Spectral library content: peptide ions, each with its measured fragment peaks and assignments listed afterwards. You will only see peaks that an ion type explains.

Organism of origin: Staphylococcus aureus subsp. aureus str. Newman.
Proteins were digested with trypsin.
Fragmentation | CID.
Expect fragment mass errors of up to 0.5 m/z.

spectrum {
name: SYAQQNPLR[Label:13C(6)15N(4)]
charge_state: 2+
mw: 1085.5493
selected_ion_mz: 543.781
185.1 6 <y1+>
223.1 44 <a2+>
251.1 36 <b2+>
298.2 4 <y2+>
322.1 14 <b3+>
383.2 5 <y6++>
395.3 50 <y3+>
418.7 53 <y7++>
450.1 12 <b4+>
451.2 4 <b4+ isotope>
500.3 6 <y8++>
509.3 52 <y4+>
534.5 70 <prec-H2O++>
578.3 21 <b5+>
637.4 61 <y5+>
674.2 8 <b6-H2O+>
675.4 12 <b6-NH3+>
692.2 25 <b6+>
748.4 5 <y6-NH3+>
765.5 46 <y6+>
836.5 100 <y7+>
884.5 3 <b8-H2O+>
902.4 10 <b8+>
}
Confidence: 99%

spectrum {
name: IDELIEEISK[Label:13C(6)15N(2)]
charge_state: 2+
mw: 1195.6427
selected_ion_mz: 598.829
201.2 4 <a2+>
229.1 16 <b2+>
242.2 6 <y2+>
330.2 2 <a3+>
338.3 3 <y3-NH3+>
355.3 5 <y3+>
358.2 29 <b3+>
443.4 7 <a4+>
453.2 6 <b4-H2O+>
466.4 2 <y4-H2O+>
471.3 40 <b4+>
484.4 18 <y4+>
542.3 13 <y9++>
556.4 7 <a5+>
584.3 28 <b5+>
585.1 4 <b5+ isotope>
589.6 20 <prec-H2O++>
613.4 69 <y5+>
695.5 2 <b6-H2O+>
713.4 7 <b6+>
726.5 100 <y6+>
727.5 3 <y6+ isotope>
839.6 35 <y7+>
840.6 2 <y7+ isotope>
842.6 10 <b7+>
950.7 3 <y8-H2O+>
955.6 11 <b8+>
968.7 58 <y8+>
1042.6 5 <b9+>
1083.8 25 <y9+>
}
Confidence: 99%